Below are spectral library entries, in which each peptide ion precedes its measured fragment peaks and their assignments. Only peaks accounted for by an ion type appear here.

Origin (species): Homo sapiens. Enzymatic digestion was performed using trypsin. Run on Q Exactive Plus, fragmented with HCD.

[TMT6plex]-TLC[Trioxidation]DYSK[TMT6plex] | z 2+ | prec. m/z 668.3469
230.169	537	intact tag
303.222	171	a1+
331.216	654	b1+
376.274	487	y1+
416.305	243	a2+
426.289	138	b2-H2O+
444.300	925	b2+
445.294	53	y2-H2O+
463.306	753	y2+
595.292	24	b3+
608.358	55	y3-H2O+
626.368	806	y3+
692.310	36	b4-H2O+
710.320	143	b4+
723.385	112	y4-H2O+
741.395	999	y4+
892.387	18	y5+
How sure: 90%

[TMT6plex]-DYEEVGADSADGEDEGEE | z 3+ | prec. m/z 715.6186
136.075	64	imm(Y)
141.065	55	int(SA-H2O)
148.060	327	y1+
159.076	95	int(SA)
185.055	45	int(DS-H2O)
187.071	234	int(AD)
203.066	48	int(DS)
217.081	39	int(ED-CO)
227.065	47	int(ED-H2O)
230.169	138	intact tag
244.092	76	int(GAD)
245.076	152	int(ED)
256.092	76	int(ADS-H2O)
259.091	141	y2-H2O+
274.102	59	int(ADS)
284.087	68	int(DGE-H2O)
302.097	135	int(DGE)
316.113	41	y3-H2O+
343.160	25	int(VGAD)
345.195	84	b1+
417.123	43	int(DGED)
431.139	36	int(GEDE)
480.264	45	a2+
508.259	122	b2+
609.306	57	a3+
637.301	303	b3+
738.348	168	a4+
748.332	54	b4-H2O+
766.343	999	b4+
837.417	68	a5+
847.399	24	b5-H2O+
865.411	257	b5+
904.422	31	b6-H2O+
922.433	284	b6+
965.475	27	a7+
993.468	99	b7+
1108.494	96	b8+
1177.516	27	b9-H2O+
How sure: 99%